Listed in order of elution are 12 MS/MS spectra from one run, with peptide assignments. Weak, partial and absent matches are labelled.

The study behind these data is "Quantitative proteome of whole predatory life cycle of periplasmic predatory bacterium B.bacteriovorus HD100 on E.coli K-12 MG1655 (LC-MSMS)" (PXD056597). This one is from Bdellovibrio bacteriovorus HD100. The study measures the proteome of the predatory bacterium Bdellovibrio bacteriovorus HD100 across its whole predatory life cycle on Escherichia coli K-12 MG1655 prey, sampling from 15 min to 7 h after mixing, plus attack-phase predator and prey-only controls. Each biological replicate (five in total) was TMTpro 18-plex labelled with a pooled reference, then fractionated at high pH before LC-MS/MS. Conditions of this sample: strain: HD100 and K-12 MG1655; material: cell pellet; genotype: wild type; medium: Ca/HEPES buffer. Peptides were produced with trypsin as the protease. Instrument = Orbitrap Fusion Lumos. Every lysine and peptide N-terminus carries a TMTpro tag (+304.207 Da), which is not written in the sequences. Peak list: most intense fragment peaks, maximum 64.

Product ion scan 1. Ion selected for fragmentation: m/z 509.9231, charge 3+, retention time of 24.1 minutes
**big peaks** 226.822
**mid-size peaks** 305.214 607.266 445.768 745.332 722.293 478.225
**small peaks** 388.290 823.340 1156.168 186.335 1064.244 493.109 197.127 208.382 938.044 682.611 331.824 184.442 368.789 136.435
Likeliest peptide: unidentified

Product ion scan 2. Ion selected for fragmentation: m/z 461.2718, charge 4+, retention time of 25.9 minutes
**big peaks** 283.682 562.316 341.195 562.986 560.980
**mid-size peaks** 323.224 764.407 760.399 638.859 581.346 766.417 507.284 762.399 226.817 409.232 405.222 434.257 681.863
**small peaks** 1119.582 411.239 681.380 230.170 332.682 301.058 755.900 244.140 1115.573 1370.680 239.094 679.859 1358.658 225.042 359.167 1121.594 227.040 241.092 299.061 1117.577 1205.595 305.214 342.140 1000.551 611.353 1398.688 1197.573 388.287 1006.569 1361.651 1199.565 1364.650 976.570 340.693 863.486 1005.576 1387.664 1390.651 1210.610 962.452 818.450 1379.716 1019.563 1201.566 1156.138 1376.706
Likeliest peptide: unknown

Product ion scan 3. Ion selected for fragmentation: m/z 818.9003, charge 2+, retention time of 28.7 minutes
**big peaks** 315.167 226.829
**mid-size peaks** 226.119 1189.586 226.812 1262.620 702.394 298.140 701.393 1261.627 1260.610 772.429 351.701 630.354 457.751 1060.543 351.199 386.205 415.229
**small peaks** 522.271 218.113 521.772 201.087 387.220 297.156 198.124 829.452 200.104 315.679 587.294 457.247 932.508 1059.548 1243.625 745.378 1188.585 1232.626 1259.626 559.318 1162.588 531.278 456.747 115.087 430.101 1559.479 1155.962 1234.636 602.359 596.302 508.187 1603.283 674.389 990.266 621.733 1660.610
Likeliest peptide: not identified

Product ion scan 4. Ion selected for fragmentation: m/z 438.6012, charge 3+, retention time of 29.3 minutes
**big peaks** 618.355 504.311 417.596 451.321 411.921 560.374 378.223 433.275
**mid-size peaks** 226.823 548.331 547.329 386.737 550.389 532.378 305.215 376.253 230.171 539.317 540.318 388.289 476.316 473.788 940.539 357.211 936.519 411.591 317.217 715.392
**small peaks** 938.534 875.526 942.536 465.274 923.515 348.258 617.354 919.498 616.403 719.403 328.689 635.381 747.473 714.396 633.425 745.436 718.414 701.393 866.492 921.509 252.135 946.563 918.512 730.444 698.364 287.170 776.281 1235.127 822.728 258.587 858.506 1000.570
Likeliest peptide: unidentified

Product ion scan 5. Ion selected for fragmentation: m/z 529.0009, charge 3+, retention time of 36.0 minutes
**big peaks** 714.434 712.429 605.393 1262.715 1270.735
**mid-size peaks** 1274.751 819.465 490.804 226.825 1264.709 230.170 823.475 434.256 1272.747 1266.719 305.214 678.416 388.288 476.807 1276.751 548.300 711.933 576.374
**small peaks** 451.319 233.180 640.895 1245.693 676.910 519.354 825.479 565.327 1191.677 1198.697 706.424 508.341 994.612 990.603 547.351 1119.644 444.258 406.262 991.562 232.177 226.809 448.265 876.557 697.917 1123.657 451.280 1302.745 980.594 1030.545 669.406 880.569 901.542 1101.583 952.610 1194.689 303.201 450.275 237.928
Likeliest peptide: unidentified

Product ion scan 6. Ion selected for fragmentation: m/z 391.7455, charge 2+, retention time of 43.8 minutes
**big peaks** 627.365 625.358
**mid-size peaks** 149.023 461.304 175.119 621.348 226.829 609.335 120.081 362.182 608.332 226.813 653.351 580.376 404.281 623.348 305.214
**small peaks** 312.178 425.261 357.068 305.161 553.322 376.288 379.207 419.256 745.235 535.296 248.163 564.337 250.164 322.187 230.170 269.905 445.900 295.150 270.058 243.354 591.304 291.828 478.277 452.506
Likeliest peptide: no peptide assigned

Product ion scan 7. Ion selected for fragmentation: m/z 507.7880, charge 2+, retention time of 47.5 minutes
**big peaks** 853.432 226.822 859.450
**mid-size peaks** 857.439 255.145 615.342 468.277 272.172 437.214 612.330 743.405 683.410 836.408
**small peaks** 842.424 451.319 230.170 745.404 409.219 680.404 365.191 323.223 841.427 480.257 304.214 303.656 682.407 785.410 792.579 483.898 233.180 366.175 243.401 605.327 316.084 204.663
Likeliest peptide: none found

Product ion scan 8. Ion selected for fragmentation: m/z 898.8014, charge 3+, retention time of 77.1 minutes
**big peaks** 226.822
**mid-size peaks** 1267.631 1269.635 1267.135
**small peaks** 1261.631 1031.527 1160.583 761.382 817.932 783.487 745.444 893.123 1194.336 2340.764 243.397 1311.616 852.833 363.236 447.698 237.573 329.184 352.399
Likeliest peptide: unknown

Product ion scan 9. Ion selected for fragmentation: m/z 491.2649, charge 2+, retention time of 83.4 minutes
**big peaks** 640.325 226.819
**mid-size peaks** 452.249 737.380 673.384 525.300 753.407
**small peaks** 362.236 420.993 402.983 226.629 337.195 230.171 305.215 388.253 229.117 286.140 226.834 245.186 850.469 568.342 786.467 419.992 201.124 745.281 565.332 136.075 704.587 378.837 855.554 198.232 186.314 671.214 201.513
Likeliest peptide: no reliable match

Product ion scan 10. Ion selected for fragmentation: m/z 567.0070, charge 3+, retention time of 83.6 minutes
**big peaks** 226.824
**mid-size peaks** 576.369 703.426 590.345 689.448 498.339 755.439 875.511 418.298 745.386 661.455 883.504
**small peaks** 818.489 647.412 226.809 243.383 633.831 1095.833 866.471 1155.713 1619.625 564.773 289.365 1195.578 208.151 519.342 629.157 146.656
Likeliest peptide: LGDIIQQEPLLR
Estimated probability: 98%
Alternative assignments: -
Annotated peaks: 418.30 b1, 498.34 y4, 590.35 b3, 703.43 b4, 755.44 y6, 866.47 y7-NH3, 883.50 y7

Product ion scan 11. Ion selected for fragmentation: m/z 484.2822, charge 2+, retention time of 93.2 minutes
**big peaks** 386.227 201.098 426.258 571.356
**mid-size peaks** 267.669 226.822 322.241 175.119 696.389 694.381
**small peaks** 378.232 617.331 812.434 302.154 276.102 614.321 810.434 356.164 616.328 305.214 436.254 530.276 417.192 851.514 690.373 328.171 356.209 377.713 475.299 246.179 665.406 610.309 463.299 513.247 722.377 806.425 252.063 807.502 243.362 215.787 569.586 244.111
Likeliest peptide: no reliable match

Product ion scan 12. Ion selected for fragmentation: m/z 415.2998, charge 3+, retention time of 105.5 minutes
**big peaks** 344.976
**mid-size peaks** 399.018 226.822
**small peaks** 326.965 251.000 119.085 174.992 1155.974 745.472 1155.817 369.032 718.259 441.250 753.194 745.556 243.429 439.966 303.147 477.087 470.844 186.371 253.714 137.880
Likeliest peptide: unknown